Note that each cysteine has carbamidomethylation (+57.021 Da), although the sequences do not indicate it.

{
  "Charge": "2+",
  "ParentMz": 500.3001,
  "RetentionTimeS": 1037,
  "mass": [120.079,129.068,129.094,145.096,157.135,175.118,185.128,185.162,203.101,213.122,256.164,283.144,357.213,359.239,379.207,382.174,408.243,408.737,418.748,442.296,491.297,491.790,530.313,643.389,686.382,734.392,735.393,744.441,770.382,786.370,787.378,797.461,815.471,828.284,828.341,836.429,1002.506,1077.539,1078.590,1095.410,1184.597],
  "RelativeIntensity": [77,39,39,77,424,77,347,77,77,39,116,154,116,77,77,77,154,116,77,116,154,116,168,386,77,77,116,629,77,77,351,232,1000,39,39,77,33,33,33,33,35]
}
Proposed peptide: ALATLNQLR
Posterior probability: 99%
Modified residues: none
Precursor mass error: -1.6 ppm
Share of listed intensity explained: 64%
Cleavages seen: 5 of 8
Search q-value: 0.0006
Measured neutral mass: 998.586 Da
Ions assigned: y7 (815.471), y6 (744.441), a2 (157.135), y5 (643.389), b2 (185.128), y7-H2O (797.461), y4 (530.313), y7++ (408.243), p-H2O++ (491.297), b3 (256.164), b4 (357.213), p-NH3++ (491.790), y1 (175.118)

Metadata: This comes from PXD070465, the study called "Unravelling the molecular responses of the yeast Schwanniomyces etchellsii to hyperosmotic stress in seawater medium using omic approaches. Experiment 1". The sample: organism: Schwanniomyces etchellsii; strain: CECT 11406; material: yeast cells. Peptides were produced with trypsin as the protease. The peptides were measured on TripleTOF 6600+.